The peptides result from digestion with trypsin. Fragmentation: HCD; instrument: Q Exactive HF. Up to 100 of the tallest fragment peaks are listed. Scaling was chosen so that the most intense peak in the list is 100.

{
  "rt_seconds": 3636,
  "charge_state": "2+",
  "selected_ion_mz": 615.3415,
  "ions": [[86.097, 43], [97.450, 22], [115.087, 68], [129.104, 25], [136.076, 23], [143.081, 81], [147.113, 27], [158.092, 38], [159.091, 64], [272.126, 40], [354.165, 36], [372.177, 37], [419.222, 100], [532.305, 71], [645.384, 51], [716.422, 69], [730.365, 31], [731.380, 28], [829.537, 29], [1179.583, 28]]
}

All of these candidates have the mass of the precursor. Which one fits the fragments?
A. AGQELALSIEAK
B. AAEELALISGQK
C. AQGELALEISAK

Answer: B
The number of matched b and y ions is 1 for A, 7 for B and 1 for C.

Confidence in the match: 0.99
Assignments: 419.222 [y4]; 143.081 [b2]; 532.305 [y5]; 716.422 [y7]; 115.087 [a2]; 645.384 [y6]; 86.097 [Imm-L/I]; 272.126 [b3]; 147.113 [y1]